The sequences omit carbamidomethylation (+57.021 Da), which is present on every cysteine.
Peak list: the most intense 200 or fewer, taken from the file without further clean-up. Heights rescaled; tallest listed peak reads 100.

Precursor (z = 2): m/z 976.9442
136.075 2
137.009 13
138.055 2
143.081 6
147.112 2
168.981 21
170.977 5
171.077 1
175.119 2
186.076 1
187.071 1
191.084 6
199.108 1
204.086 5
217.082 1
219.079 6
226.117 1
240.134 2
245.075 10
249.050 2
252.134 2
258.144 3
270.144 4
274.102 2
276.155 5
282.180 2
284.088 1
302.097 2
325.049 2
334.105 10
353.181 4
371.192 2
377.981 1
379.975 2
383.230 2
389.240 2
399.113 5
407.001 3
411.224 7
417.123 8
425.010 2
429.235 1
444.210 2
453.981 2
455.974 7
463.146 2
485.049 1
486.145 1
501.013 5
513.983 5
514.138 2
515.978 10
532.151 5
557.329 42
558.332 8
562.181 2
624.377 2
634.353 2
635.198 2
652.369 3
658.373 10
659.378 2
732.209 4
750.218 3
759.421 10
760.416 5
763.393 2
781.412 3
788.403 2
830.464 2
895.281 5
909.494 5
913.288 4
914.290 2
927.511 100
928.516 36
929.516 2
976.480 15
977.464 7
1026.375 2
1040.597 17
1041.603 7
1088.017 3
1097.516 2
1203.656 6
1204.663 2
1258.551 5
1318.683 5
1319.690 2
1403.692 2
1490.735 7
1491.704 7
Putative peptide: SMDEGDDYLPATTPALEK (firm)
Molecular formula: C83H129N19O33S
Matched intensity: 67%
Backbone bonds with an ion: 14 of 17
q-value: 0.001
Measured neutral mass: 1951.874 Da
Order not fixed by the main ion series: S1-M2, G5-D6, P14-A15
Peak assignments: [(136.075, "imm. Y"), (147.112, "y_1"), (187.071, "int EG"), (191.084, "a_2"), (199.108, "int TP"), (217.082, "int DE-CO"), (219.079, "b_2"), (245.075, "int DE"), (252.134, "int PAT-H2O"), (258.144, "y_2-H2O"), (270.144, "int PAT"), (276.155, "y_2"), (282.180, "int LPA"), (284.088, "int DEG-H2O"), (302.097, "int DEG"), (334.105, "b_3"), (371.192, "int PATT"), (383.230, "int LPAT"), (389.240, "y_3"), (411.224, "int PALE"), (417.123, "int DEGD"), (463.146, "b_4"), (557.329, "y_5"), (558.332, "y_5 iso1"), (635.198, "b_6"), (658.373, "y_6"), (659.378, "y_6 iso1"), (732.209, "b_7-H2O"), (750.218, "b_7"), (759.421, "y_7"), (830.464, "y_8"), (895.281, "b_8-H2O"), (909.494, "y_9-H2O"), (913.288, "b_8"), (914.290, "b_8 iso1"), (927.511, "y_9"), (928.516, "y_9 iso1"), (929.516, "y_9 iso2"), (1026.375, "b_9"), (1040.597, "y_10"), (1041.603, "y_10 iso1"), (1203.656, "y_11"), (1204.663, "y_11 iso1"), (1318.683, "y_12"), (1319.690, "y_12 iso1"), (1490.735, "y_14")]

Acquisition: Organisms in this study: Macaca mulatta and Rattus norvegicus. Recorded for this sample: material: dorsolateral prefrontal cortex; time: 15.5 years of age; age group: young; extract: heat-stable fraction, total lysate (unenriched). Digestion protease: trypsin. Acquisition instrument: Q Exactive.